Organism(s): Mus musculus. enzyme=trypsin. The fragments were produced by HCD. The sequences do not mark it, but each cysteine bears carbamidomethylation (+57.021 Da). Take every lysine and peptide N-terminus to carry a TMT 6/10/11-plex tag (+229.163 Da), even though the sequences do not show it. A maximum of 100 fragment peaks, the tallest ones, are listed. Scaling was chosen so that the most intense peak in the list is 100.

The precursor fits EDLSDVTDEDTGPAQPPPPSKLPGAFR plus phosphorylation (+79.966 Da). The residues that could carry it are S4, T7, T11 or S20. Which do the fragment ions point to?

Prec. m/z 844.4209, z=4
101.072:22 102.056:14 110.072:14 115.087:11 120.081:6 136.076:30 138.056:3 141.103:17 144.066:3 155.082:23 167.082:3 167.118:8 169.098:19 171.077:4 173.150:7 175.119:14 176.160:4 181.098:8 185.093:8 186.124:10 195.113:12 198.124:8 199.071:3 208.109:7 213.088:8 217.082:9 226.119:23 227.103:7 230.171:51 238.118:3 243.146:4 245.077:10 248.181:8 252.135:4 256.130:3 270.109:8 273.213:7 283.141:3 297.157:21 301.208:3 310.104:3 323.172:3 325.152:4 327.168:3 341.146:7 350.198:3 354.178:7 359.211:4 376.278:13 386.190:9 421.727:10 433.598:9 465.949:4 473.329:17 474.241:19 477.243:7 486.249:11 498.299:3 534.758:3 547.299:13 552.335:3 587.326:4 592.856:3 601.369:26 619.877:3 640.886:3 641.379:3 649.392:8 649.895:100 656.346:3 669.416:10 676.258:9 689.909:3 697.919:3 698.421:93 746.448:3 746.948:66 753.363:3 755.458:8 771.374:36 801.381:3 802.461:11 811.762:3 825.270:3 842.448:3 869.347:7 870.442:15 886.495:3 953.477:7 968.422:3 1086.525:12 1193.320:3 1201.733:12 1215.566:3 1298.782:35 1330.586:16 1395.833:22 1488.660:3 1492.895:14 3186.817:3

The position is S4, as in EDLS(+79.97)DVTDEDTGPAQPPPPSKLPGAFR. With the modification on S4 there is a fit to b_5 at 869.347 and b_6 at 968.422; with it on T7 there is not. When tested against b_5 at 869.347 and b_6 at 968.422, the placement at S4 holds and the placement at T11 does not. S4 accounts for y_10²⁺ at 649.895, y_11²⁺ at 698.421 and y_12²⁺ at 746.948, which S20 cannot do.

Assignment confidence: 99%
What each peak is: y_1 at 175.119, y_5 at 547.299, y_9 at 1201.733, y_9²⁺ at 601.369, y_10 at 1298.782, y_10²⁺ at 649.895, y_10³⁺ at 433.598, y_11 at 1395.833, y_11²⁺ at 698.421, y_11³⁺ at 465.949, y_12 at 1492.895, y_12²⁺ at 746.948, y_12³⁺ at 498.299, b_1 at 359.211, b_2 at 474.241, b_3 at 587.326, b_5 at 869.347, b_6 at 968.422, y_9-NH3²⁺ at 592.856, y_10-H2O²⁺ at 640.886, y_10-NH3²⁺ at 641.379, y_11-NH3²⁺ at 689.909, y_13-NH3²⁺ at 802.461, b_4-H3PO4 at 656.346, b_5-H3PO4 at 771.374, b_6-H3PO4 at 870.442, b_8-H3PO4 at 1086.525, b_9-H3PO4 at 1215.566, b_10-H3PO4 at 1330.586, b_12-H3PO4 at 1488.660, internal PA-CO at 141.103, internal GP at 155.082, internal PS-H2O at 167.082, internal PP-CO at 167.118, internal PA at 169.098, internal PS at 185.093, internal PP at 195.113, internal QP-CO at 198.124, internal TD-H2O at 199.071, internal TD at 217.082, internal QP at 226.119, internal TGP-H2O at 238.118, internal DE at 245.077, internal TGP at 256.130, internal PAQ at 297.157, internal QPP at 323.172, internal TGPA at 327.168, internal GPAQ at 354.178, Imm-Q at 101.072, Imm-E at 102.056, Imm-F at 120.081, intact tag at 230.171